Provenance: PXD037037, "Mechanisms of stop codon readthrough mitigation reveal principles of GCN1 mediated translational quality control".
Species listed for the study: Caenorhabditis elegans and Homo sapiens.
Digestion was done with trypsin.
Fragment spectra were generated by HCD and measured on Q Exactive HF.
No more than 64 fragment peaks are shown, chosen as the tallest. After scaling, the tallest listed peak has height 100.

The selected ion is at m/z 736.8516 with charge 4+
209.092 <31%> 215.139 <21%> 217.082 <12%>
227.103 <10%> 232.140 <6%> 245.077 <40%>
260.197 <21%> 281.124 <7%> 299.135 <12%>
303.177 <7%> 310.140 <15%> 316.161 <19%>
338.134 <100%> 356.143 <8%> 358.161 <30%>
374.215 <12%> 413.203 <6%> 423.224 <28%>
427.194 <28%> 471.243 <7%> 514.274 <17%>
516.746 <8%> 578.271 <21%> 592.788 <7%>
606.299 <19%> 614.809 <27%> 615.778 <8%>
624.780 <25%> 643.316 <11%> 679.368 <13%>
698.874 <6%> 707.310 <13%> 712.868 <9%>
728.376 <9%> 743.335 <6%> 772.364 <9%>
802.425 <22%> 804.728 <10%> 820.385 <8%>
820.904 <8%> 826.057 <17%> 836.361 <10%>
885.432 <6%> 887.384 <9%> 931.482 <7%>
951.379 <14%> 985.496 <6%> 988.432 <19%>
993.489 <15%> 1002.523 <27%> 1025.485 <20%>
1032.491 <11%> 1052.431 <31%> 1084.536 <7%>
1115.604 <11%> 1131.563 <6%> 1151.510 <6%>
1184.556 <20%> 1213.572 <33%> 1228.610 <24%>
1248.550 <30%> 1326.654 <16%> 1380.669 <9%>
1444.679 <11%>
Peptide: EPEIPSNQPGEHGKPVPVTDEEGM[Oxidation]AAGR 0.99
Elemental formula: C123H194N36O46S
Precursor mass error: +3.5 ppm
Matched intensity: 53%
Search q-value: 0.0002
From protein: Probable N-acetylgalactosaminyltransferase 7 (gly-7, O61397)
Residues: 89-116
Species: Caenorhabditis elegans
Observed mass: 2943.377 Da
Assignments:
209.092 b2-H2O
227.103 b2
232.140 y2
281.124 y6-NH3^2
299.135 internal PSN
303.177 y3
338.134 b3-H2O
356.143 b3
374.215 y4
413.203 internal PVTD
427.194 internal PSNQ
514.274 y6-CH4SO
578.271 y6
606.299 internal PGEHGK
615.778 y12-H2O^2
624.780 y12^2
643.316 y7-CH4SO
707.310 y7
826.057 y24^3
836.361 y8
887.384 y9-CH4SO
951.379 y9
988.432 y10-CH4SO
993.489 y20-CH4SO^2
1025.485 y20^2
1052.431 y10
1151.510 y11
1184.556 y12-CH4SO
1248.550 y12
1380.669 y14-CH4SO
1444.679 y14